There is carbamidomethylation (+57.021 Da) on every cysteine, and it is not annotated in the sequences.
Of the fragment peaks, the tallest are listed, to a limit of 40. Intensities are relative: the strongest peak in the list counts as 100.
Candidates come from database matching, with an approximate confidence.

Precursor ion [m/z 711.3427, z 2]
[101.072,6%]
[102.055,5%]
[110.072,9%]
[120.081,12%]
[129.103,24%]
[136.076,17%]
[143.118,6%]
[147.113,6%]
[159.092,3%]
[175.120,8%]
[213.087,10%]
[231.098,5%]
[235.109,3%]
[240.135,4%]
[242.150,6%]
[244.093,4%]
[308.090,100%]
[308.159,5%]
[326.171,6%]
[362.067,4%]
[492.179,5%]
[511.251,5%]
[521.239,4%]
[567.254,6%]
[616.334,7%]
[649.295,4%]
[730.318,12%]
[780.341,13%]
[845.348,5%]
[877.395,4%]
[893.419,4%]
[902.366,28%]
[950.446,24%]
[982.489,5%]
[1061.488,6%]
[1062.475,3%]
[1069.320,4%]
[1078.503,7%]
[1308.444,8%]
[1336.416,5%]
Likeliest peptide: ETLQGIMQNEMK [99%]
Precursor error: +1.3 ppm
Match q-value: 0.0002
Species: Ixodes scapularis
Observed mass: 1420.671 Da
Residues whose order the peaks leave open: E1-T2, N9-M11
Annotation: 147.113 y1, 521.239 y4, 649.295 y5, 780.341 y6, 893.419 y7, 950.446 y8, 1078.503 y9, 231.098 b2, 129.103 y1-H2O, 213.087 b2-H2O, 326.171 b3-H2O, 511.251 b5-H2O, 102.055 a1, 101.072 immonium Q

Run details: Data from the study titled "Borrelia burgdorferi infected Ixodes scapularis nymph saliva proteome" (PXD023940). The study identifies saliva proteins secreted by Ixodes scapularis nymph ticks, uninfected or infected with Borrelia burgdorferi, to find candidates linked to Lyme disease transmission. Saliva was collected non-invasively from unfed nymphs, from nymphs fed on rabbits every 12 h through 72 h, and from replete-fed nymphs. Each time point was analysed by LC-MS/MS in triplicate. Experimental condition: organism: Ixodes scapularis; material: saliva. The enzyme used for digestion was trypsin. Which instrument? Q Exactive.